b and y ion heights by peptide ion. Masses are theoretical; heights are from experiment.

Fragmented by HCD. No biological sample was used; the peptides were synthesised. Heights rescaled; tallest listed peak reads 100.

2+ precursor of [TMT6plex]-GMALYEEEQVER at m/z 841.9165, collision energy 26
175.119 : 100 [y1]
287.192 : 28 [b1]
304.162 : 11 [y2]
403.230 : 5 [y3]
418.232 : 41 [b2]
489.269 : 47 [b3]
531.289 : 45 [y4]
602.353 : 53 [b4]
660.331 : 42 [y5]
765.417 : 37 [b5]
789.374 : 31 [y6]
894.459 : 42 [b6]
918.416 : 15 [y7]
1023.502 : 31 [b7]
1081.480 : 23 [y8]
1152.544 : 28 [b8]
1194.564 : 17 [y9]
1265.601 : 19 [y10]
1280.603 : 13 [b9]
1396.641 : 8 [y11]
1508.714 : 21 [b11]

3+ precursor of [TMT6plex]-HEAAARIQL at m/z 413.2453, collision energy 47
132.102 : 8 [y1]
184.118 : 33 [b1++]
248.639 : 18 [b2++]
260.160 : 5 [y2]
284.158 : 13 [b3++]
319.677 : 3 [b4++]
367.229 : 100 [b1]
433.246 : 2 [b6++]
496.272 : 17 [b2]
529.346 : 1 [y4]
567.309 : 6 [b3]
600.383 : 4 [y5]
638.346 : 3 [b4]
671.420 : 4 [y6]
709.383 : 1 [b5]
742.457 : 2 [y7]

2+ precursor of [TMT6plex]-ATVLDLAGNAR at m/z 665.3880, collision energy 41
175.119 : 37 [y1]
246.156 : 9 [y2]
301.207 : 28 [b1]
360.199 : 3 [y3]
402.255 : 35 [b2]
417.220 : 8 [y4]
488.258 : 10 [y5]
501.323 : 33 [b3]
601.342 : 90 [y6]
614.407 : 16 [b4]
716.369 : 11 [y7]
729.434 : 100 [b5]
829.453 : 13 [y8]
842.518 : 17 [b6]
913.556 : 8 [b7]
928.521 : 9 [y9]
970.577 : 6 [b8]
1029.569 : 15 [y10]
1084.620 : 3 [b9]

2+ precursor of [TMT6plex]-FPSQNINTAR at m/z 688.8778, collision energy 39
175.119 : 54 [y1]
246.156 : 11 [y2]
347.204 : 8 [y3]
377.239 : 100 [b1]
461.247 : 9 [y4]
474.291 : 3 [b2]
500.762 : 3 [y9++]
561.323 : 7 [b3]
574.331 : 5 [y5]
688.374 : 9 [y6]
689.382 : 74 [b4]
803.425 : 21 [b5]
816.432 : 4 [y7]
903.464 : 9 [y8]
916.509 : 5 [b6]
1000.517 : 68 [y9]
1030.552 : 4 [b7]
1131.600 : 2 [b8]
1202.637 : 4 [b9]

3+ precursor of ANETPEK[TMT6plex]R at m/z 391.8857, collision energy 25
175.119 : 9 [y1]
186.087 : 13 [b2]
266.692 : 24 [y2++]
315.130 : 2 [b3]
331.213 : 2 [y3++]
379.740 : 100 [y4++]
430.264 : 39 [y5++]
494.785 : 79 [y6++]
551.806 : 48 [y7++]

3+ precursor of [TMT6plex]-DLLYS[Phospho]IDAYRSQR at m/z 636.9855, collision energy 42
175.119 : 32 [y1]
273.659 : 1 [y4++]
303.178 : 4 [y2]
345.197 : 41 [b1]
355.191 : 3 [y5++]
390.210 : 19 [y3]
390.709 : 100 [y6++]
448.223 : 4 [y7++]
458.281 : 55 [b2]
504.765 : 5 [y8++]
546.311 : 1 [y4]
571.365 : 59 [b3]
780.411 : 4 [y6]
895.438 : 1 [y7]

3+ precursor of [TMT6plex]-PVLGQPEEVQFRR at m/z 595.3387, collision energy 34
166.114 : 1 [y2++]
175.119 : 66 [y1]
239.648 : 3 [y3++]
303.677 : 5 [y4++]
331.220 : 4 [y2]
353.211 : 54 [y5++]
417.733 : 60 [y6++]
426.291 : 58 [b2]
478.288 : 9 [y3]
530.780 : 55 [y8++]
539.375 : 55 [b3]
596.397 : 59 [b4]
606.347 : 8 [y4]
623.320 : 16 [y10++]
679.862 : 22 [y11++]
705.415 : 11 [y5]
724.456 : 100 [b5]
729.397 : 13 [y12++]
805.449 : 49 [b12++]
834.458 : 9 [y6]
950.551 : 10 [b7]
1060.553 : 12 [y8]
1079.593 : 11 [b8]
1245.633 : 3 [y10]

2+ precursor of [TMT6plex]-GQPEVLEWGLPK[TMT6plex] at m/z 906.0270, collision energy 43
287.192 : 34 [b1]
376.276 : 17 [y1]
415.250 : 50 [b2]
473.328 : 100 [y2]
512.303 : 2 [b3]
586.413 : 5 [y3]
641.346 : 40 [b4]
643.434 : 10 [y4]
740.414 : 27 [b5]
829.513 : 8 [y5]
853.498 : 14 [b6]
958.556 : 2 [y6]
982.541 : 17 [b7]
1168.620 : 2 [b8]
1225.641 : 9 [b9]
1338.725 : 1 [b10]

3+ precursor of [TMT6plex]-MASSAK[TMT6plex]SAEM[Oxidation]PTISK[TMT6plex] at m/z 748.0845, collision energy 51
361.211 : 100 [b1]
376.276 : 65 [y1]
432.248 : 63 [b2]
463.308 : 87 [y2]
517.807 : 15 [b6++]
519.280 : 54 [b3]
561.323 : 24 [b7++]
576.392 : 37 [y3]
596.842 : 17 [b8++]
606.312 : 56 [b4]
661.363 : 14 [b9++]
677.349 : 30 [b5]
774.492 : 22 [y5]
862.487 : 8 [y12++]
890.473 : 6 [b13++]
1121.639 : 5 [b7]

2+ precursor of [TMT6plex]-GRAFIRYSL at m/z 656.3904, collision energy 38
132.102 : 8 [y1]
219.134 : 28 [y2]
287.192 : 12 [b1]
331.203 : 8 [b4++]
382.197 : 4 [y3]
387.745 : 8 [b5++]
443.293 : 44 [b2]
465.795 : 100 [b6++]
513.298 : 4 [y8++]
538.298 : 12 [y4]
547.327 : 20 [b7++]
590.843 : 64 [b8++]
651.382 : 8 [y5]
661.398 : 8 [b4]
774.482 : 12 [b5]
798.451 : 12 [y6]
869.488 : 32 [y7]

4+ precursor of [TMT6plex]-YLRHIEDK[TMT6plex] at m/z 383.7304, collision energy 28
246.155 : 3 [y2++]
267.164 : 7 [b4+++]
304.859 : 2 [b5+++]
331.713 : 24 [b3++]
347.873 : 23 [b6+++]
367.218 : 2 [y4++]
376.276 : 31 [y1]
380.563 : 2 [y7+++]
386.215 : 13 [b7+++]
400.242 : 100 [b4++]
456.784 : 24 [b5++]
491.303 : 49 [y2]
513.798 : 4 [y6++]
521.306 : 5 [b6++]
570.340 : 2 [y7++]
578.819 : 2 [b7++]
620.345 : 18 [y3]
662.419 : 3 [b3]

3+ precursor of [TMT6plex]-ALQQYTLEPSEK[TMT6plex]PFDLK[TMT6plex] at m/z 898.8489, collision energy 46
301.207 : 100 [b1]
376.276 : 30 [y1]
414.291 : 62 [b2]
489.360 : 49 [y2]
542.350 : 61 [b3]
604.387 : 10 [y3]
670.409 : 44 [b4]
751.455 : 3 [y4]
759.950 : 2 [y9++]
833.472 : 16 [b5]
848.508 : 22 [y5]
934.520 : 12 [b6]
1047.604 : 4 [b7]
1176.646 : 3 [b8]

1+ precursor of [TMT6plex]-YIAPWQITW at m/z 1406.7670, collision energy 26
393.234 : 12 [b1]
506.318 : 32 [b2]
547.287 : 2 [y4]
577.355 : 100 [b3]
674.407 : 5 [b4]
830.420 : 40 [y6]
860.487 : 25 [b5]
901.457 : 20 [y7]
988.545 : 78 [b6]
1014.541 : 6 [y8]
1101.629 : 99 [b7]
1202.677 : 55 [b8]

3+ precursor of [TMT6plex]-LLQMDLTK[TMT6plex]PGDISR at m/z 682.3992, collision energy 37
175.119 : 62 [y1]
262.151 : 6 [y2]
343.254 : 81 [b1]
375.235 : 96 [y3]
456.338 : 28 [b2]
490.262 : 3 [y4]
501.301 : 11 [y7++]
547.283 : 3 [y5]
551.825 : 9 [y8++]
584.397 : 29 [b3]
608.367 : 100 [y9++]
644.336 : 56 [y6]
665.880 : 8 [y10++]
701.431 : 52 [b8++]
715.437 : 9 [b4]
731.400 : 11 [y11++]
778.468 : 4 [b10++]
795.430 : 15 [y12++]
830.464 : 62 [b5]
835.981 : 68 [b11++]
851.972 : 43 [y13++]
892.523 : 4 [b12++]
936.039 : 29 [b13++]
943.548 : 51 [b6]
1001.594 : 5 [y7]
1044.596 : 6 [b7]
1102.642 : 5 [y8]
1215.726 : 4 [y9]
1330.753 : 3 [y10]
1461.793 : 4 [y11]